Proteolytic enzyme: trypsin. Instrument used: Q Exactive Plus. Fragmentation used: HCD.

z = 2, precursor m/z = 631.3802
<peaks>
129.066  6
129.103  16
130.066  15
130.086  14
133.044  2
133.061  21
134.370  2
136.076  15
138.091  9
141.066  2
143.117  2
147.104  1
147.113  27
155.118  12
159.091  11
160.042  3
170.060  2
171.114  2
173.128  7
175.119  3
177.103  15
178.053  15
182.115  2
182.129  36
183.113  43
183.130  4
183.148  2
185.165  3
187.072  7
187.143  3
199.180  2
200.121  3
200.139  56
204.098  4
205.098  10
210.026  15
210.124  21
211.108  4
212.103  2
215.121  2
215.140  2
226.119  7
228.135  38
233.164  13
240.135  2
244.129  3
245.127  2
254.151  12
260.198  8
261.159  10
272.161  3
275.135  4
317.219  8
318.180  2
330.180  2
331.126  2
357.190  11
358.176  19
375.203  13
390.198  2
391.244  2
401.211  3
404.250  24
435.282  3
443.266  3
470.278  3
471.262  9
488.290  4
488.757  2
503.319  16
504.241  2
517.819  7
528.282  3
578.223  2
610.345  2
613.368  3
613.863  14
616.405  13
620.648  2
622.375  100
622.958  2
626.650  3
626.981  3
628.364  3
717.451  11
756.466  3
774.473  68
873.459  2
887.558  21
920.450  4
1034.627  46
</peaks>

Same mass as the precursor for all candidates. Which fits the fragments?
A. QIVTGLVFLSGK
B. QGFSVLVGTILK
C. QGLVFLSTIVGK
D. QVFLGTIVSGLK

Option D. Number of matched b and y ions: 2 for A, 2 for B, 2 for C and 14 for D.

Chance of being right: 0.99
Ion assignments:
129.103 → y1-H2O+
130.086 → y1-NH3+
143.117 → internal LG-CO
147.113 → y1+
171.114 → internal LG
187.143 → internal TI-CO
200.139 → a2+
210.124 → b2-H2O+
211.108 → b2-NH3+
215.140 → internal TI
226.119 → internal VSG-H2O
228.135 → b2+
233.164 → internal FL-CO
244.129 → internal VSG
254.151 → internal LGT-H2O
260.198 → y2+
261.159 → internal FL
272.161 → internal LGT
317.219 → y3+
318.180 → internal FLG
357.190 → b3-H2O+
358.176 → b3-NH3+
375.203 → b3+
404.250 → y4+
435.282 → y9-H2O++
470.278 → b4-H2O+
471.262 → b4-NH3+
488.290 → b4+
503.319 → y5+
517.819 → y10++
528.282 → b5-NH3+
616.405 → y6+
622.375 → precursor-H2O++
717.451 → y7+
756.466 → y8-H2O+
774.473 → y8+
887.558 → y9+
1034.627 → y10+